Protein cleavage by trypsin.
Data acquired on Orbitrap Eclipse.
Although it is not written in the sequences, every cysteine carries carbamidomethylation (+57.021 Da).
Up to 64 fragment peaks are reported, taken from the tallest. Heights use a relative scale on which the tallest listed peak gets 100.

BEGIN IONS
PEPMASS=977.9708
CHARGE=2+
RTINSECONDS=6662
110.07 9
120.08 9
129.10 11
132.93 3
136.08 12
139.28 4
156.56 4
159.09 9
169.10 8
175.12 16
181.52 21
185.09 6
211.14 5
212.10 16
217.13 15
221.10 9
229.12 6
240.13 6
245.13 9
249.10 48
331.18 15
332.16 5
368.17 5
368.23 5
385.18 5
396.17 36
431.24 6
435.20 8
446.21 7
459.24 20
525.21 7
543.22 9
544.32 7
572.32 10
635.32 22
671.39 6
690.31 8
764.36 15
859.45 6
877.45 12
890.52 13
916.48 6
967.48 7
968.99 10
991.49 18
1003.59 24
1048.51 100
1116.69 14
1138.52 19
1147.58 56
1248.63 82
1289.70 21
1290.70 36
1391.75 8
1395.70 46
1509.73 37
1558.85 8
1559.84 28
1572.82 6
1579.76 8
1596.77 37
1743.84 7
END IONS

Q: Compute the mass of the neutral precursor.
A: Mass (neutral) 1953.927 Da, computed as (m/z − 1.00728) × 2.

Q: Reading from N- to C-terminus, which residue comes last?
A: R (arginine).

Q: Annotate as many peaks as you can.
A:
ion	m/z
imm. F	120.08
y1	175.12
b3	212.10
int. PF-CO	217.13
int. PF	245.13
int. PFS	332.16
y3	435.20
b5	446.21
b6-NH3	543.22
y5	635.32
y6	764.36
y7	877.45
y8	991.49
y9	1048.51
y10	1147.58
y11	1248.63
y12	1395.70
y13	1509.73
y14	1596.77
y15	1743.84

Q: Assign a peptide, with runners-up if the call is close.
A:
#1 GGPFSNFTVGNLESLMER [0.99]